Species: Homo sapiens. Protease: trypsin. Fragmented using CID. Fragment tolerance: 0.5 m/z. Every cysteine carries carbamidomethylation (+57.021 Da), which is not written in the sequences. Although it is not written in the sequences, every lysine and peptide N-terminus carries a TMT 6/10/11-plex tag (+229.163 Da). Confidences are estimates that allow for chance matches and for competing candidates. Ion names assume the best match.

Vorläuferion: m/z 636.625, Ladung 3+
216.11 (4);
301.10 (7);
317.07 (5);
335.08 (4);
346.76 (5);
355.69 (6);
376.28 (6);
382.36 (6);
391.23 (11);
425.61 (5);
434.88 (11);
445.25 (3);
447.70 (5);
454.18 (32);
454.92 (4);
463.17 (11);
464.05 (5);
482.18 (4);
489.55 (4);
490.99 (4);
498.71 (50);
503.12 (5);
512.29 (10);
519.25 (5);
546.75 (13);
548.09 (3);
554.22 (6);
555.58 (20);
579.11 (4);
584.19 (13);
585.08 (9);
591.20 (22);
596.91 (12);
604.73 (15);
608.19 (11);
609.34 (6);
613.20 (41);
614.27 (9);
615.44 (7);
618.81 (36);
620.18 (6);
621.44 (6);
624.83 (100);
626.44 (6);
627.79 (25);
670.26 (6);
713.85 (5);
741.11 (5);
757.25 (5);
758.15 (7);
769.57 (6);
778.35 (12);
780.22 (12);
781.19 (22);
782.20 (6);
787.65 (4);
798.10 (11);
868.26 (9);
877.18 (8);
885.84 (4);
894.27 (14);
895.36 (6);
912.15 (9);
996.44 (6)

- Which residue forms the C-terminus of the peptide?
  T, threonine.

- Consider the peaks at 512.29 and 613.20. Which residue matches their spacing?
  Subtraction gives 100.91, which matches the residue mass of threonine (T) (101.05).

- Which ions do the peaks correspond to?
  335.08 y3 +SQT; 741.11 y7; 798.10 y8 +G; 912.15 y9 +N; 301.10 b1 +A; 512.29 b3 +PN; 613.20 b4 +T; 781.19 b6 +PA; 391.23 b6 2+; 868.26 b7 +S; 463.17 b8 2+ +G; 996.44 b9 +A; 498.71 b9 2+; 555.58 b10 2+ +N; 584.19 b11 2+ +G; 670.26 b13 2+ +DG; 713.85 b14 2+ +S; 317.07 y3-H2O; 780.22 y8-H2O; 546.75 b10-H2O 2+; 778.35 b15-H2O 2+; 614.27 b4 isotope; 782.20 b6 isotope

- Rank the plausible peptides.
  APNTPASGANGDGSM[Oxidation]SQT 99%

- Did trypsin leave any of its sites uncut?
  None present.

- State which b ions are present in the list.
  b1, b3, b4, b6, b7, b8, b9, b10, b11, b13 and b14.